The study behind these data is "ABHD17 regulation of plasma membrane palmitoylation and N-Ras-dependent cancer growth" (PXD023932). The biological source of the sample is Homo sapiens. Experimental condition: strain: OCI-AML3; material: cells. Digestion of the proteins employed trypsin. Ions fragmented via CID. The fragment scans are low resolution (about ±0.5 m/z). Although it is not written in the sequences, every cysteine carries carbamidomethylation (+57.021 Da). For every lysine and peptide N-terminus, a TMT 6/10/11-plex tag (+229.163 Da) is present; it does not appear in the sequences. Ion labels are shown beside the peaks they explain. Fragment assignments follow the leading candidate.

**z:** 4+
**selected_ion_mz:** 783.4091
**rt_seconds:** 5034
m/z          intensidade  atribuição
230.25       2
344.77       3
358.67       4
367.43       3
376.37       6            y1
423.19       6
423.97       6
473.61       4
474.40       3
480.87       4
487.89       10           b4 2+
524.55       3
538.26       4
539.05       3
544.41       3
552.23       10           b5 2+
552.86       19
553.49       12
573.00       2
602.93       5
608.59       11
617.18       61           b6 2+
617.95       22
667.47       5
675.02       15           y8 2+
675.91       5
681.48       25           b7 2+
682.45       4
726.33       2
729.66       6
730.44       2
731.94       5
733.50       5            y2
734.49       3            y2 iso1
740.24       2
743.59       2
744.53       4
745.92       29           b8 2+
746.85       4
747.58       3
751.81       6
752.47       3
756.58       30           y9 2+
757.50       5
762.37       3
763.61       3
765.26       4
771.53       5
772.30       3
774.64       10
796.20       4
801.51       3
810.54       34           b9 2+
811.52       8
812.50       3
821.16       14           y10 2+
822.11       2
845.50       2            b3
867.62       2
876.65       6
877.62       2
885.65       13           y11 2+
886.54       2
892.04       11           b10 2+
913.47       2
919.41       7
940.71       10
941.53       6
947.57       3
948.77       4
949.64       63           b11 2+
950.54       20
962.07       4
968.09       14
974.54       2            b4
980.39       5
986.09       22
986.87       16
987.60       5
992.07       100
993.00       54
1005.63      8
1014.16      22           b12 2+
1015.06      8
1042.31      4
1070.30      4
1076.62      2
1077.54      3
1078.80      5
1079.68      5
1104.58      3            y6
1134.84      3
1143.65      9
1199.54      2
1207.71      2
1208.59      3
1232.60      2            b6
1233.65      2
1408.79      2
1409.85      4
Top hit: KEEEEEEEEYDEGSNLKK
Chance of being right: 0.99
Molecular formula: C123[13C]16H220N26[15N]4O50; Precursor mass error: +1.9 ppm; Bond coverage: 12 of 17; Species: Homo sapiens; Precursor neutral mass: 3129.607 Da